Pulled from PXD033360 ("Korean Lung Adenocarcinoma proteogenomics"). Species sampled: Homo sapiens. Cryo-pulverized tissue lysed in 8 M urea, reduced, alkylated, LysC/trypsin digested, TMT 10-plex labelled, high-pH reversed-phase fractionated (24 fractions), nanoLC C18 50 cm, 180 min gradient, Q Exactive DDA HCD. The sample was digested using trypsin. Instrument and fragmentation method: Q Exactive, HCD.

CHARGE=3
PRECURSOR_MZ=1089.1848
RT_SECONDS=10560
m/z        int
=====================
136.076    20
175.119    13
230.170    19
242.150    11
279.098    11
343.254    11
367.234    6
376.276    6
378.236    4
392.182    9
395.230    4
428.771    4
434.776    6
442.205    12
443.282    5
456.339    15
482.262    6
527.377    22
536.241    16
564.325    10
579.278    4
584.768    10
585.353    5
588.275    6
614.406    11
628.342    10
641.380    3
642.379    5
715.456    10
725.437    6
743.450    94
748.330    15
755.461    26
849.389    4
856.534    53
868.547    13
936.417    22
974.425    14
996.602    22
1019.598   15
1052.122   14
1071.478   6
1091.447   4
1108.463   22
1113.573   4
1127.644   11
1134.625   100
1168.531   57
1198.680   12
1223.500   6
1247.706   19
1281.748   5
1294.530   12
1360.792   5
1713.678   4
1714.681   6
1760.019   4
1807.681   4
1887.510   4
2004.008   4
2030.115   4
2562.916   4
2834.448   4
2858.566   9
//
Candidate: [TMT6plex]-LLASEIYDILQSSNM[Oxidation]ADGDSFNEMNSR - 45%; or [TMT6plex]-LLASEIYDILQSSNMADGDSFNEM[Oxidation]NSR - 45%
The fragments leave the site open.
From protein: Armadillo repeat-containing protein 1 (ARMC1, Q9NVT9) | Protein positions: 101-127
Peaks accounted for (first sequence):
175.119,y1
343.254,b1
456.339,b2
527.377,b3
614.406,b4
743.450,b5
856.534,b6
1019.598,b7
1134.625,b8
1247.706,b9
1360.792,b10
1713.678,y16-CH4SO
725.437,b5-H2O
715.456,a5
242.150,int. LQ
279.098,int. YD
392.182,int. IYD
136.076,imm Y
230.170,intact tag
1714.681,y16-CH4SO isotope